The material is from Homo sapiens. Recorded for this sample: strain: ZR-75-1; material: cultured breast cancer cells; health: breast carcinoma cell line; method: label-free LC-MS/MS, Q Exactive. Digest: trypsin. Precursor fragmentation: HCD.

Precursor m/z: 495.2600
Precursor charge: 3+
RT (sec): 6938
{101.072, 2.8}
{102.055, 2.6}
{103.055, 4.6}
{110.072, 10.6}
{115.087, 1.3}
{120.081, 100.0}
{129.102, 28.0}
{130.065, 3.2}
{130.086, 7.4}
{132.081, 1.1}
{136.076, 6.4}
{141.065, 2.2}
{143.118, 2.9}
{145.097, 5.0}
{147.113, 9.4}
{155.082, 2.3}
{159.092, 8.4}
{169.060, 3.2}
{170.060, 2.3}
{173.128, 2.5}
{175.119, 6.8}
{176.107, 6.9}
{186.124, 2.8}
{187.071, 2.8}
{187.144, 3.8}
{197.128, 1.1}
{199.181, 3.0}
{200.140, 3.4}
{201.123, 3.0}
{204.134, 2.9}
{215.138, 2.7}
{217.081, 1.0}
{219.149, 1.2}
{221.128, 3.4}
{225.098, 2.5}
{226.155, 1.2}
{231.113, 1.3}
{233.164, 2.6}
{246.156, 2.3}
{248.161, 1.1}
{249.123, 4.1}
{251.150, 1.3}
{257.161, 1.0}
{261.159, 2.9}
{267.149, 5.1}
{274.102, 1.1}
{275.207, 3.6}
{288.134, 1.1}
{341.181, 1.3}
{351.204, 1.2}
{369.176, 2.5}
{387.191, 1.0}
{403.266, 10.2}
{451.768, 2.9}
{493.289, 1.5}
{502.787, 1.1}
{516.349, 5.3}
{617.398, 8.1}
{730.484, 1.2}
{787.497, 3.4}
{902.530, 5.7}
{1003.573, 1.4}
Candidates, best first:
  EGFFTN(deam)GLTLGAKK 0.90
Mods: deamidation on N6 | Molecular formula: C68H106N16O21 | Matched intensity: 67% | Bond coverage: 10 of 13 | Source protein: Profilin-2 (PFN2, P35080) | Taxon: Homo sapiens | Neutral mass: 1482.758 Da | Stretches of unproven order: E1-G2, G11-A12
Fragment ions: 120.081 is imm F; 129.102 is y1-H2O; 403.266 is y4; 147.113 is y1; 617.398 is y6; 130.086 is y1-NH3; 902.530 is y9; 516.349 is y5; 249.123 is internal FT; 187.144 is internal LT-CO; 275.207 is y2; 200.140 is internal AK; 787.497 is y8; 221.128 is internal FT-CO; 169.060 is b2-H2O; 451.768 is y9^2; 187.071 is b2; 215.138 is internal LT; 102.055 is a1; 493.289 is y10-H2O^2; 1003.573 is y10; 231.113 is internal FT-H2O; 730.484 is y7; 197.128 is internal LT-H2O; 274.102 is internal TN(deam)G; 217.081 is internal TN(deam); 257.161 is internal GAK